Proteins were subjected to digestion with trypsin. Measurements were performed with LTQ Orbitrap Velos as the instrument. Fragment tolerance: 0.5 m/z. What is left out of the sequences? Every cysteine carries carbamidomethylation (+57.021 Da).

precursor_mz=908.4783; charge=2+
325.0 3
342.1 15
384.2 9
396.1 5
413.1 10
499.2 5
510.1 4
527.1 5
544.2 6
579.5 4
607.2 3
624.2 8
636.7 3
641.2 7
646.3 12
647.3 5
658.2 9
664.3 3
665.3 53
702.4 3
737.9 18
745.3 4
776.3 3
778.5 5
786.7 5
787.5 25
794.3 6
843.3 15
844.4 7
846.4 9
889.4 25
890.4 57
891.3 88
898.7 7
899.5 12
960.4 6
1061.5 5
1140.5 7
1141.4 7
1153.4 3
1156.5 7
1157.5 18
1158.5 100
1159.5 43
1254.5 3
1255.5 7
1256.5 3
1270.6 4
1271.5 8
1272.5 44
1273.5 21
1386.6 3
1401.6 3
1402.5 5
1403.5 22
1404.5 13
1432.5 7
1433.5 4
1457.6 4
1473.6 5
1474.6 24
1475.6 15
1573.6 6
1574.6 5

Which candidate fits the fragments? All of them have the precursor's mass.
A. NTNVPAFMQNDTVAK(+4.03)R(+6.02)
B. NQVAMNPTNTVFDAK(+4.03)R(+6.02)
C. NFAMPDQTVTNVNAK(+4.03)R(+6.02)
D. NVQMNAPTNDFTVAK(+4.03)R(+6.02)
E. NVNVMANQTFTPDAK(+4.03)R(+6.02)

NQVAMNPTNTVFDAK(+4.03)R(+6.02), listed as B.

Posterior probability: 99%
Peak assignments:
y3: 384.2
y4: 499.2
y5: 646.3
y6: 745.3
y7: 846.4
y8: 960.4
y9: 1061.5
y10: 1158.5
y11: 1272.5
y11^2+: 636.7
y12: 1403.5
y12^2+: 702.4
y13: 1474.6
y13^2+: 737.9
y14: 1573.6
y14^2+: 787.5
b3: 342.1
b4: 413.1
b5: 544.2
b6: 658.2
b13: 1432.5
y10-H2O: 1140.5
y11-H2O: 1254.5
y11-NH3: 1255.5
y12-NH3: 1386.6
y13-NH3: 1457.6
b3-NH3: 325.0
b4-NH3: 396.1
b5-NH3: 527.1
b6-NH3: 641.2
b11-NH3: 1153.4
precursor-H2O^2+: 899.5
y5 M+1: 647.3
y10 M+1: 1159.5
y11-NH3 M+1: 1256.5
y11 M+1: 1273.5
y12 M+1: 1404.5
b13 M+1: 1433.5
y13 M+1: 1475.6
y14 M+1: 1574.6